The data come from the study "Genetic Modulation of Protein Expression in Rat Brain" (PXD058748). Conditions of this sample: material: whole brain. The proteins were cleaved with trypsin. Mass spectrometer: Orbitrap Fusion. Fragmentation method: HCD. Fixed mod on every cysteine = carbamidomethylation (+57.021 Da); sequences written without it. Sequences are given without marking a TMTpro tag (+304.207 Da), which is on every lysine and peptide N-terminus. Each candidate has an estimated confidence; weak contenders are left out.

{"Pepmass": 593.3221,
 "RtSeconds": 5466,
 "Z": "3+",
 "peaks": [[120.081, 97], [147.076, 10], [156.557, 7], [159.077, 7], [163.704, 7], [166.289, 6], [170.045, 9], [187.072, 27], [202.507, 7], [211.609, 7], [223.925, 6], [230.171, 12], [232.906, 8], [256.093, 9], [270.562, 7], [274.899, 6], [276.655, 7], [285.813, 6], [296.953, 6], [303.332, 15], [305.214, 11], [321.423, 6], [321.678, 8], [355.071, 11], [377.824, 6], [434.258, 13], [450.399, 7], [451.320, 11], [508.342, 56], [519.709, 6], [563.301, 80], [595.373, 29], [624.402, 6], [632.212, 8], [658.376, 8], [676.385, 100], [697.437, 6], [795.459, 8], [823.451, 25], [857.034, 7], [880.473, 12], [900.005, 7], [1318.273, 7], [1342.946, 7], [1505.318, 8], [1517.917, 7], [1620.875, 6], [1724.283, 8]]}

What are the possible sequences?
EELFGESSSGK (99%)

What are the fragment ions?
- y1, 451.320
- y2, 508.342
- y3, 595.373
- b1, 434.258
- b2, 563.301
- b3, 676.385
- b4, 823.451
- b5, 880.473
- b3-18, 658.376
- a4, 795.459
- int. GE-28, 159.077
- int. GE, 187.072
- immonium F, 120.081
- intact tag, 305.214